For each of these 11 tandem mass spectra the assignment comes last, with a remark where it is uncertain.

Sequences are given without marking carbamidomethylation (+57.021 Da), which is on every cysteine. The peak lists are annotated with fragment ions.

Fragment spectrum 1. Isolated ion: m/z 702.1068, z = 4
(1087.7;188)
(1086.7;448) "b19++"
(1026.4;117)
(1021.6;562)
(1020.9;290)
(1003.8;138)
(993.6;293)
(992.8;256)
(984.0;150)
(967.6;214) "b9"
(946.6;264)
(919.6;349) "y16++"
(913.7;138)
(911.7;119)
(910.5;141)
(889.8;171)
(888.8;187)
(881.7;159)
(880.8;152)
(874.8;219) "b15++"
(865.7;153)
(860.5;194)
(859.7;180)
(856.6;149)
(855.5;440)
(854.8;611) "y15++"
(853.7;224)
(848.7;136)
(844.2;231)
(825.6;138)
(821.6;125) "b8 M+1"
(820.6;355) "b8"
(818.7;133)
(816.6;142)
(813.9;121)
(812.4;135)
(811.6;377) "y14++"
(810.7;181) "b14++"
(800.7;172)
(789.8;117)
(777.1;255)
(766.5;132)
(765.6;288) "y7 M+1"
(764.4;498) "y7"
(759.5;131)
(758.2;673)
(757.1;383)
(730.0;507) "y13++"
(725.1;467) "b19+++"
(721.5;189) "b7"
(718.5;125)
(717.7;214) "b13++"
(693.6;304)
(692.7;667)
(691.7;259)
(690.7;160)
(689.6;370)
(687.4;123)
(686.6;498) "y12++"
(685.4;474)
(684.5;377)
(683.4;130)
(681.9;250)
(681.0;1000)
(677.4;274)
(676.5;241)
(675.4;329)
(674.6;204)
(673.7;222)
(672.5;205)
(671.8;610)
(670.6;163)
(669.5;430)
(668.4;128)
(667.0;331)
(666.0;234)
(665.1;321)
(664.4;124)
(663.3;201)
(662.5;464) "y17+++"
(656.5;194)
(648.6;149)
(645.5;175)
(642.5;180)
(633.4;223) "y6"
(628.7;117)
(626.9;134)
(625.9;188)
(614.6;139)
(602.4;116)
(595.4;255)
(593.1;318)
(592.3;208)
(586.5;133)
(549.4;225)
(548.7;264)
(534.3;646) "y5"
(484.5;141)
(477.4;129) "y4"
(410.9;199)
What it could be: {"RPTGVPLVFESYSWQHGVMVGACVK via the M+1 peak": "99%"}
Modified residues: only the fixed ones
Cleavages seen: 13 of 24

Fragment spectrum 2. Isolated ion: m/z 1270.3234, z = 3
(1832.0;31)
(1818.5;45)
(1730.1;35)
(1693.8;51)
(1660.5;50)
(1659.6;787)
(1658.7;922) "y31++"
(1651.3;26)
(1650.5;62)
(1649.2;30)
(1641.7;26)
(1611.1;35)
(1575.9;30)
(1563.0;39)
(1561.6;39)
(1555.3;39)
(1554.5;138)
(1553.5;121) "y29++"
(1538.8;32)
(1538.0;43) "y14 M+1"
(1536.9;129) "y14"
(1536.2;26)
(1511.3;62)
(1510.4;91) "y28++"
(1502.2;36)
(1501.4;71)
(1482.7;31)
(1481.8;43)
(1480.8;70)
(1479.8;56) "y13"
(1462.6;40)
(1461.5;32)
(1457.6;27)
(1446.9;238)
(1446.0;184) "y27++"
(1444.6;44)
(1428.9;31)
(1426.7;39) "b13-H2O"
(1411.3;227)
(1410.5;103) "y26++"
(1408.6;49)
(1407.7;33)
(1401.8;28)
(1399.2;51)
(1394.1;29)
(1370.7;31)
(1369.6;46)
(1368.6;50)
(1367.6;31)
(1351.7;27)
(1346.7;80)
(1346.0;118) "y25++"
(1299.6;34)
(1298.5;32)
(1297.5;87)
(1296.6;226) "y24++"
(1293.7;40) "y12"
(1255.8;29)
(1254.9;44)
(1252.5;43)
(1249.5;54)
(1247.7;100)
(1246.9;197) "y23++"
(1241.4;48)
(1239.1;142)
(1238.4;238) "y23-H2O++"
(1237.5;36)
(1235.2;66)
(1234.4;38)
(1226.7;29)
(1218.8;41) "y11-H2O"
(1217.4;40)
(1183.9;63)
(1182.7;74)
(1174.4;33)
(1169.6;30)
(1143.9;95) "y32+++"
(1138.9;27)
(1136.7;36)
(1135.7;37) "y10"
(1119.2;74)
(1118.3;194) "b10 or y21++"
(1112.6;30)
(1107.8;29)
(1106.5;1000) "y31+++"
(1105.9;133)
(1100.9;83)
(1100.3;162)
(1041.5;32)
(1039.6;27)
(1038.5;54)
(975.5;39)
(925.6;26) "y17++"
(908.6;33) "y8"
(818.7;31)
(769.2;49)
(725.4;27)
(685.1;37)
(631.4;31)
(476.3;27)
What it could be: {"DYTLPLSQAEVVQEGN(deam)DVTLVGWGTQVHVLLEVAK": "75%", "DYTLPLSQAEVVQ(deam)EGNDVTLVGWGTQVHVLLEVAK": "5%", "DYTLPLSQ(deam)AEVVQEGNDVTLVGWGTQVHVLLEVAK": "5%", "other": "15%"}

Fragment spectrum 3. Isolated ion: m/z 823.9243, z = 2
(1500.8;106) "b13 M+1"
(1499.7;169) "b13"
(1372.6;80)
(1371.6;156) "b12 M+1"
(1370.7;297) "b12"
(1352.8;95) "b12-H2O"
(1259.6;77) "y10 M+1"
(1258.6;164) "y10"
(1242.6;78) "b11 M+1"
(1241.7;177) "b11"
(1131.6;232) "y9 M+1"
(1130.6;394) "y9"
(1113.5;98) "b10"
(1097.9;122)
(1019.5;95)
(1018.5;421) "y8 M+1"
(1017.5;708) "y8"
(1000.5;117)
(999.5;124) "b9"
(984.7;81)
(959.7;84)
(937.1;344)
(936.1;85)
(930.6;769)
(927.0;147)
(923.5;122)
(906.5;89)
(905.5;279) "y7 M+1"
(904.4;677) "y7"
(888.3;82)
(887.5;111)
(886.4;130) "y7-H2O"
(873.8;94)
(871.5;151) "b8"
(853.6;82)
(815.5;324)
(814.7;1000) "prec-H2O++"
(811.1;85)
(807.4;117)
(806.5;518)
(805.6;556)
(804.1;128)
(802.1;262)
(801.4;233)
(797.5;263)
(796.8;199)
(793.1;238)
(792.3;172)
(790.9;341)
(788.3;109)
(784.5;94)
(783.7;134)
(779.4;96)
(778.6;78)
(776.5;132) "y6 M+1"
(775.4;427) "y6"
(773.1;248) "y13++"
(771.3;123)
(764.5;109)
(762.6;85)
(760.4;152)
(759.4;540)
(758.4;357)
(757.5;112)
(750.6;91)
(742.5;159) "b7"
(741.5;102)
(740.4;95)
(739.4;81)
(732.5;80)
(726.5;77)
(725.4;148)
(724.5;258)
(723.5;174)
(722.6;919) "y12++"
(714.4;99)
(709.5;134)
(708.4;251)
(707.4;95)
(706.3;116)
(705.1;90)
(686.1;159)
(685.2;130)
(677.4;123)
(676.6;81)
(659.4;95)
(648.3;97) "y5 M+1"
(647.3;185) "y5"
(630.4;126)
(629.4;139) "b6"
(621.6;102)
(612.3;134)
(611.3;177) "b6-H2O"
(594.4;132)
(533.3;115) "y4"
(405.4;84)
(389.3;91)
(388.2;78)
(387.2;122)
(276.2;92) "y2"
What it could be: {"TTGQQLLEQNKEEK via the M+1 peak": "99%"}
Modified residues: none
Cleavages seen: 12 of 13

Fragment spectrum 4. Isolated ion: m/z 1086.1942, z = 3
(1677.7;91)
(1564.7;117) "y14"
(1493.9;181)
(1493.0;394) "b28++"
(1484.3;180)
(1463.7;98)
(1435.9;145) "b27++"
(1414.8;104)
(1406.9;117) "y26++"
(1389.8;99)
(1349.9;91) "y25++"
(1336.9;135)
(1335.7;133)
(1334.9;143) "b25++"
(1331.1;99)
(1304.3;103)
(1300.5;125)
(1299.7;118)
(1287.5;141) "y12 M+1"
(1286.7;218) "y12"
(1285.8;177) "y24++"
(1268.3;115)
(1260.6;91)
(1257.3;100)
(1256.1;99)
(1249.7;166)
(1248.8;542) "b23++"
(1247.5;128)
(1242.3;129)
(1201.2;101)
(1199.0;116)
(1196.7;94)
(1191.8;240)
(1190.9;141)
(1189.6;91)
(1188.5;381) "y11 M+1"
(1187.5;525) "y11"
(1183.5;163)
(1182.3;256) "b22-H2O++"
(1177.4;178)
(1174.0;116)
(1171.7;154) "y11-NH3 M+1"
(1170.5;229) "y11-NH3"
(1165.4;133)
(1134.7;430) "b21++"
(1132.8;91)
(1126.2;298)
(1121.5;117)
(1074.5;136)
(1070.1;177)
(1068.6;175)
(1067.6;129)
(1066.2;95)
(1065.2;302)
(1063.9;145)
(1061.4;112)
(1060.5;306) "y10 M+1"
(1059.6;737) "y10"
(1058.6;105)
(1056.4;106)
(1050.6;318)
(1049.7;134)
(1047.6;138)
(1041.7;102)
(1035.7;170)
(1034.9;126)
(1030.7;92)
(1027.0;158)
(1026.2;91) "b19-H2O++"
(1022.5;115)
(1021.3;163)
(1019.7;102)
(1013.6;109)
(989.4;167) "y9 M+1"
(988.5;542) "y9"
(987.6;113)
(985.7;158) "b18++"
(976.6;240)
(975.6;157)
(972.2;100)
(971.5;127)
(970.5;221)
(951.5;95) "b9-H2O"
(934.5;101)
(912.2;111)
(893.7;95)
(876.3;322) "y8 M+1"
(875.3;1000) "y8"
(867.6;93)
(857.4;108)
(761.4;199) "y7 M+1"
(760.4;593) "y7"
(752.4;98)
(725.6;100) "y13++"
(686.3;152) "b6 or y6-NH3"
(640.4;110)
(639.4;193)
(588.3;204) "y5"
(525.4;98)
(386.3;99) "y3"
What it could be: {"TNDINKPEGIPANTILDYVQAIDGDSDNPR via the M+1 peak": "50%", "TNDINKPEGIPAN(deam)TILDYVQAIDGDSDNPR": "25%", "other": "25%"}

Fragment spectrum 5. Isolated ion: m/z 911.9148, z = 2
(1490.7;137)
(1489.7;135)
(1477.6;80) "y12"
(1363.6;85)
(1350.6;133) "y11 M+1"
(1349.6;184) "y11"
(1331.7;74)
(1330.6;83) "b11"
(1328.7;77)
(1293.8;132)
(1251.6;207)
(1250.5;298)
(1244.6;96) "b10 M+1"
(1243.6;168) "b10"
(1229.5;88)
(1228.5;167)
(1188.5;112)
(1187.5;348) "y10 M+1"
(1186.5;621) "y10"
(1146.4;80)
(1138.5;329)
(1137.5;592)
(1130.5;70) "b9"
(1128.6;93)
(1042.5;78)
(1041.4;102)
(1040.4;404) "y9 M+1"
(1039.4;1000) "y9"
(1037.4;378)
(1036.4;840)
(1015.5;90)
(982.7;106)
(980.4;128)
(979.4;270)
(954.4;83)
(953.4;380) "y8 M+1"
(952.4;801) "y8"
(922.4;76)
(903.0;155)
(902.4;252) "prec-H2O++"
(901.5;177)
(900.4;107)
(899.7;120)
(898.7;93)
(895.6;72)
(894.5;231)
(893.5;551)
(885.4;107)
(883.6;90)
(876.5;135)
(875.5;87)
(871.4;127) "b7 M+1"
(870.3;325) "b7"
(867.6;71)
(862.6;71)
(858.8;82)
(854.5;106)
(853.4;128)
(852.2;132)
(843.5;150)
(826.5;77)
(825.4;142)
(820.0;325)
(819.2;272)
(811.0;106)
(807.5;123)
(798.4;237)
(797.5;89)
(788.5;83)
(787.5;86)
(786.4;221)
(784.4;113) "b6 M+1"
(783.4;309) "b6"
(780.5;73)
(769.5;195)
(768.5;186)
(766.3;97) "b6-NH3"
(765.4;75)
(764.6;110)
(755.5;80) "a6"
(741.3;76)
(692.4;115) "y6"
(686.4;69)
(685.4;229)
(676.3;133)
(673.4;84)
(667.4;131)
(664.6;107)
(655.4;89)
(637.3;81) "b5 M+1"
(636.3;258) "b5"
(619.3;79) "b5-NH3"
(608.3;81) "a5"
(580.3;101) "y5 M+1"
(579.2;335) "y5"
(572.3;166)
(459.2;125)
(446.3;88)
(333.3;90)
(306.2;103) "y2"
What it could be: {"ALCQYFSPYLSADMR via the M+1 peak": "99%"}
Modified residues: only the fixed ones
Cleavages seen: 9 of 14

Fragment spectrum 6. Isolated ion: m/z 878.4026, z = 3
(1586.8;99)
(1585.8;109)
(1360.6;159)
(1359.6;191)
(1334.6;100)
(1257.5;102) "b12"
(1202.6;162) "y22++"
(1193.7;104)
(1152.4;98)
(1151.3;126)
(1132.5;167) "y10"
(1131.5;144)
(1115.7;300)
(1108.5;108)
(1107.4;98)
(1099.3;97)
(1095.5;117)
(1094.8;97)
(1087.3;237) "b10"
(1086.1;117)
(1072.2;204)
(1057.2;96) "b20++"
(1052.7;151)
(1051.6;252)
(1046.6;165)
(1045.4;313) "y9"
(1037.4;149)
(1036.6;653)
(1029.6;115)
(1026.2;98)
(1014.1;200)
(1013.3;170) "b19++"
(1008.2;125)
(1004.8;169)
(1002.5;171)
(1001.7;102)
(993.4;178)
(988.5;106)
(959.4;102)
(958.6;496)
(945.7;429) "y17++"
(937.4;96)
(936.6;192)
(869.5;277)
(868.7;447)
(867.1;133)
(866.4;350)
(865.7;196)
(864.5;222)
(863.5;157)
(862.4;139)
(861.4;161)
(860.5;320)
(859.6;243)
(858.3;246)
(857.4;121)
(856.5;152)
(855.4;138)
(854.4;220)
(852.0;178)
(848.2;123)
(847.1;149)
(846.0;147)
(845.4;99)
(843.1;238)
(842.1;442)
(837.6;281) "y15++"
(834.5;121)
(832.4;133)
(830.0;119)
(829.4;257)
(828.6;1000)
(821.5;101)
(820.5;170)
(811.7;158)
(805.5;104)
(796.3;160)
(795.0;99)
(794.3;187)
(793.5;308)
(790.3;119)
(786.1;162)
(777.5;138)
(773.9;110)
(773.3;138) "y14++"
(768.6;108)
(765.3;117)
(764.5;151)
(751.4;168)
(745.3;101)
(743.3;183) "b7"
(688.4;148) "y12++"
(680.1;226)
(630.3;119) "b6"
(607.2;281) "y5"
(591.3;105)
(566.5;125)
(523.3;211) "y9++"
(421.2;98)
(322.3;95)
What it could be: {"DISQDALESQGIENSPNNLSSEER via the M+1 peak": "60%", "DISQDALESQGIEN(deam)SPNNLSSEER": "35%"}

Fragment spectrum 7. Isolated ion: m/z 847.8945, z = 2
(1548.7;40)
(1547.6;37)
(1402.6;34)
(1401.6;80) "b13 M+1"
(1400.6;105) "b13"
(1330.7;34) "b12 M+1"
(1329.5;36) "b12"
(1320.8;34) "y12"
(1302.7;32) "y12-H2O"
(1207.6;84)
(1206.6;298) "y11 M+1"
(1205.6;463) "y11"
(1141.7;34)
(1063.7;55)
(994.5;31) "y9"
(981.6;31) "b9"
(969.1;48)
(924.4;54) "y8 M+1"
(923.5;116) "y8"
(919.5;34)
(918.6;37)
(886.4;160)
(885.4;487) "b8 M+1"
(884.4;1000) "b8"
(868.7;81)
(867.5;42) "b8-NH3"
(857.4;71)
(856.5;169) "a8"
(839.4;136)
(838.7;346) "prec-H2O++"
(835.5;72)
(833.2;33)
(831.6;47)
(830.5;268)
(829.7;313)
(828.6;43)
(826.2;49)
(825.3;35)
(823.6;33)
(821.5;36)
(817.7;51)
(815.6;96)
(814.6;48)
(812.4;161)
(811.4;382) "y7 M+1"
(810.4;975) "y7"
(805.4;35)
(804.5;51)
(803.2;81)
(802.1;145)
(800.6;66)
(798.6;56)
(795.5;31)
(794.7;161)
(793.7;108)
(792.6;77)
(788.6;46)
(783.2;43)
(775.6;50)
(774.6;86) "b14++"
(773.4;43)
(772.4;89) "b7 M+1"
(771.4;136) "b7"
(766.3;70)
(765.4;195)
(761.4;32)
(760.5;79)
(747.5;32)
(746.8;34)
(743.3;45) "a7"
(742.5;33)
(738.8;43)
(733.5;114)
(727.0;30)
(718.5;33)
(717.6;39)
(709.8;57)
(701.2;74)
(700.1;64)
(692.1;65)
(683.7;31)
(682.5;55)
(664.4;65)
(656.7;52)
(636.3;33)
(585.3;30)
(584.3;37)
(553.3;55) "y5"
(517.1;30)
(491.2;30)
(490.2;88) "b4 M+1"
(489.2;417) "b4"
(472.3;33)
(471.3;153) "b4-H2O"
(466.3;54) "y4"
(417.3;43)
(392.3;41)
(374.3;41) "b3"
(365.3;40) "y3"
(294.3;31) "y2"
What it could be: {"GCRDPNALPCSTAFK via the M+1 peak": "99%"}
Modified residues: only the fixed ones
Cleavages seen: 11 of 14

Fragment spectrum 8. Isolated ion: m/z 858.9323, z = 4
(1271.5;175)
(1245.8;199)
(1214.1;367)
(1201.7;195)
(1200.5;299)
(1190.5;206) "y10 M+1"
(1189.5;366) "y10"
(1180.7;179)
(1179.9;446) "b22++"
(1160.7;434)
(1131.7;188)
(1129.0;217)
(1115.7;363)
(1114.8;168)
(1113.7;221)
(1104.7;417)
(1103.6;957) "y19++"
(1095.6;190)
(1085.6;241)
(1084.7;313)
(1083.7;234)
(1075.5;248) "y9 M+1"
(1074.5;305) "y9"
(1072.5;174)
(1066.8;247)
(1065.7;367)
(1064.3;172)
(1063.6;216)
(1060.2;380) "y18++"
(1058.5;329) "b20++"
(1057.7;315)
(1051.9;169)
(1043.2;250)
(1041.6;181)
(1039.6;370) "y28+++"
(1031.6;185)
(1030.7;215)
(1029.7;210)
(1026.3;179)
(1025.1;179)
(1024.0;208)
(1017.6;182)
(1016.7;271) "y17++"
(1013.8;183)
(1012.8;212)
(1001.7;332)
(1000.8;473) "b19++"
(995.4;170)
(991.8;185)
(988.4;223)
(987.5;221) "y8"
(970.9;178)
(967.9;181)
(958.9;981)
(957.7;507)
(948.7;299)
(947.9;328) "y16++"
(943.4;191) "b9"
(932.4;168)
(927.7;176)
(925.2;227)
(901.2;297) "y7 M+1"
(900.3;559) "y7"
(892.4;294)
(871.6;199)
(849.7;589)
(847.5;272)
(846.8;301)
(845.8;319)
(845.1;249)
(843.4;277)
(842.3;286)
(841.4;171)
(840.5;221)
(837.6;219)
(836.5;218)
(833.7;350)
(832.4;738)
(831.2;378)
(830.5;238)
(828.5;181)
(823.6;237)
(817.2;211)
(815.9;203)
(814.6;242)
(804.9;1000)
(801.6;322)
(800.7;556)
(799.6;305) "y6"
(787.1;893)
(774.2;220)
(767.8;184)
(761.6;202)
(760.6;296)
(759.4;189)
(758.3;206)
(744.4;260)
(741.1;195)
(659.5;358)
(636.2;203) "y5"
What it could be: {"TDVDKTVLAGLLSSHYVLSDKDSSTYMFNPK via the M+1 peak": "95%"}
Modified residues: none
Cleavages seen: 14 of 30

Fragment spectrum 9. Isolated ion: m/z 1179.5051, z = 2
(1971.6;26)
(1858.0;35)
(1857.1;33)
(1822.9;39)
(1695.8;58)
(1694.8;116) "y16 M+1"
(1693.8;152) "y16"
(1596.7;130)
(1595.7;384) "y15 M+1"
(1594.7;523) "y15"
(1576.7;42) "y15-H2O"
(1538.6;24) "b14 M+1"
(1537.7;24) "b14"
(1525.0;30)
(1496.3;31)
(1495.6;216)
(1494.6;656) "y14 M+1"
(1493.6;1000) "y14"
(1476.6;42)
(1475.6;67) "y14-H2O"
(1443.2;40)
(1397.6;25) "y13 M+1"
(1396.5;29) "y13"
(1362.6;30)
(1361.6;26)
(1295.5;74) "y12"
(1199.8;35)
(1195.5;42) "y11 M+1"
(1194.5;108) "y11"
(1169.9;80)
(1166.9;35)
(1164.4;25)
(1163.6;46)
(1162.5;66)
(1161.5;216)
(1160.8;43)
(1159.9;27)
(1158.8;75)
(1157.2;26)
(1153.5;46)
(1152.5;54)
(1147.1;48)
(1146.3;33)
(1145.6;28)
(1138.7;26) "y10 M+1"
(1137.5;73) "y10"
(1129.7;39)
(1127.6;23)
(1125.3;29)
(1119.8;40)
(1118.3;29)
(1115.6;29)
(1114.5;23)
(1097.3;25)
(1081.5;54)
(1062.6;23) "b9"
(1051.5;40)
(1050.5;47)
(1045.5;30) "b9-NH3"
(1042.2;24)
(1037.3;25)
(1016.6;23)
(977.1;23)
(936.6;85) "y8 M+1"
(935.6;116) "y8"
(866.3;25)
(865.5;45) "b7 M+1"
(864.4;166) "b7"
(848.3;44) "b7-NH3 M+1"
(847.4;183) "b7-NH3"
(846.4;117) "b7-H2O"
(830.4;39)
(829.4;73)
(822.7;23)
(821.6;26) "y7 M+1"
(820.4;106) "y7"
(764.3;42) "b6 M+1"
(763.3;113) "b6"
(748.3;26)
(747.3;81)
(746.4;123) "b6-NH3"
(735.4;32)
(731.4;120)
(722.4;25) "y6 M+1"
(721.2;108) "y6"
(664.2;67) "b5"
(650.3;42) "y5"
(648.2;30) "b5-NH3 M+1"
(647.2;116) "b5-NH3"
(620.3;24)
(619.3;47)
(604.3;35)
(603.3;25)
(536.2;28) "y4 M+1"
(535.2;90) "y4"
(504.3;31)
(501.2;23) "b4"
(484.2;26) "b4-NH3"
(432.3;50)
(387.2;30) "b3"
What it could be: {"CPENYVTPTTGSDDVADCTVR via the M+1 peak": "99%"}
Modified residues: only the fixed ones
Cleavages seen: 14 of 20

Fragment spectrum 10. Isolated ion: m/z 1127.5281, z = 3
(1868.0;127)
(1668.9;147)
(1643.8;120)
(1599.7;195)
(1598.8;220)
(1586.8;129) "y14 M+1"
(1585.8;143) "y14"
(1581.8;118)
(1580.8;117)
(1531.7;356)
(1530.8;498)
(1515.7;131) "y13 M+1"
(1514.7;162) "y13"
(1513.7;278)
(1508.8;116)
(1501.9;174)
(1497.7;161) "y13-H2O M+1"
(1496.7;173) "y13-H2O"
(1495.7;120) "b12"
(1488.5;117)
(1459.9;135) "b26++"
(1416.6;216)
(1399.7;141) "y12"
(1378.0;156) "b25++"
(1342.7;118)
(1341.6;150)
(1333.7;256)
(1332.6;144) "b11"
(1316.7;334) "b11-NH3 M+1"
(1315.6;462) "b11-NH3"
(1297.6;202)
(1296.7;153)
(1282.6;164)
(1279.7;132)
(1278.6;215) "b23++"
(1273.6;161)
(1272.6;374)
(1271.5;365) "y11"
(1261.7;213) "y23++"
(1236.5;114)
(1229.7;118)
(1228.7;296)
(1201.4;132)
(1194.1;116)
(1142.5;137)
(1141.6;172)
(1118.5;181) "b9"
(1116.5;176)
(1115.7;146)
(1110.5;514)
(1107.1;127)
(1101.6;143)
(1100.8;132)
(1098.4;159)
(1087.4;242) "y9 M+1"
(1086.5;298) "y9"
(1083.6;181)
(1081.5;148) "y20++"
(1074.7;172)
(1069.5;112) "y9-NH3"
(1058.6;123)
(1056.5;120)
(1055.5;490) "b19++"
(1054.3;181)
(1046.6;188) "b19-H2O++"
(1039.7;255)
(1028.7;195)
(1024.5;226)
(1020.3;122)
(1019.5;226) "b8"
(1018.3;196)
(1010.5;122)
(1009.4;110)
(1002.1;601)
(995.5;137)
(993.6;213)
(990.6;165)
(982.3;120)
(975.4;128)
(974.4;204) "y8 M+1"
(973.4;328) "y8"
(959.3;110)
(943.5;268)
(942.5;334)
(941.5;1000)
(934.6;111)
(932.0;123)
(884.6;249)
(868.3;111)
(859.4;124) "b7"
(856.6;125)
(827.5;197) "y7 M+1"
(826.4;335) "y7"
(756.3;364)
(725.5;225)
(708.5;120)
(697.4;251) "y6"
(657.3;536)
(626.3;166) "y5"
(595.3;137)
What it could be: {"YENKPNICVTLYGDGAAN(deam)QGQLFEAYNMAK": "55%", "YENKPNICVTLYGDGAANQ(deam)GQLFEAYNMAK": "15%", "YENKPNICVTLYGDGAANQGQ(deam)LFEAYNMAK": "10%", "other": "20%"}

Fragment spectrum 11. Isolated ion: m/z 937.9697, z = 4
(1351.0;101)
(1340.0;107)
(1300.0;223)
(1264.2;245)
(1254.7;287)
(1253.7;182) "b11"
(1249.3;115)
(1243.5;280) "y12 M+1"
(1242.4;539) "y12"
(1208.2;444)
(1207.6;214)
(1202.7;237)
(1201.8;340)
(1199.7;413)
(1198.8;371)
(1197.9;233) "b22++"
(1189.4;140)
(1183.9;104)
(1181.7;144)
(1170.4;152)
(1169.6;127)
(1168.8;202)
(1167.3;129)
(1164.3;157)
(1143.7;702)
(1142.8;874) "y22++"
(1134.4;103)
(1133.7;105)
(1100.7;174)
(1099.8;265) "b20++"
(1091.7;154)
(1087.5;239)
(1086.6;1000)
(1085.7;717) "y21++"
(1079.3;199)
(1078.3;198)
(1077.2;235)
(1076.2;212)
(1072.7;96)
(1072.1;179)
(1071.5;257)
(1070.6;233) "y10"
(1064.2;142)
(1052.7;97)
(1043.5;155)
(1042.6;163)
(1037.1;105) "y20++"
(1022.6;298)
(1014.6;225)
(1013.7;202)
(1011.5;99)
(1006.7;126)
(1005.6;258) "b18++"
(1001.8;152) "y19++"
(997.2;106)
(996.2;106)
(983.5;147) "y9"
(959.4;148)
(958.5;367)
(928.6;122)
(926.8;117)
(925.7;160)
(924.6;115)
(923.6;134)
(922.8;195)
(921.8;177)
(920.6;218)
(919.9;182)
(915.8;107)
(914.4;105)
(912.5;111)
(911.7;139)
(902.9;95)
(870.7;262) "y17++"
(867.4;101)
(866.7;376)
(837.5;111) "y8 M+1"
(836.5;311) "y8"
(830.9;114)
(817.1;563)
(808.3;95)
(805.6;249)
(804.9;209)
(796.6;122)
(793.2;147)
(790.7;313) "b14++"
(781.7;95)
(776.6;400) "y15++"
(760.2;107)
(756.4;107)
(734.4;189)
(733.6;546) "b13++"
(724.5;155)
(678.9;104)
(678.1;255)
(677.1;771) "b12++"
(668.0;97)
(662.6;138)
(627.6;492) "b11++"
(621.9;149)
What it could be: {"ELPDEDKIELAVINPAYVMGPVIN(deam)GSM(ox)STSSEVVK": "90%"}
Modified residues: deamidation on N24 and oxidation on M27
Cleavages seen: 13 of 34

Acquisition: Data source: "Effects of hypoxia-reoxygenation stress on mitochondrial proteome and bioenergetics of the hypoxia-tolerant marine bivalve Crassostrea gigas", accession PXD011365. The sample material stems from Magallana gigas. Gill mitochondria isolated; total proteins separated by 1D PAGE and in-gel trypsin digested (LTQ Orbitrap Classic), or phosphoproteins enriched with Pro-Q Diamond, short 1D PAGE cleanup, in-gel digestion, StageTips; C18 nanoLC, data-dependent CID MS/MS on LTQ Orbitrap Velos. Recorded for this sample: material: gill mitochondria; extract: phosphoprotein-enriched mitochondrial proteins. The proteins were cleaved with trypsin. Fragments were measured at unit resolution, so match them within 0.5 m/z.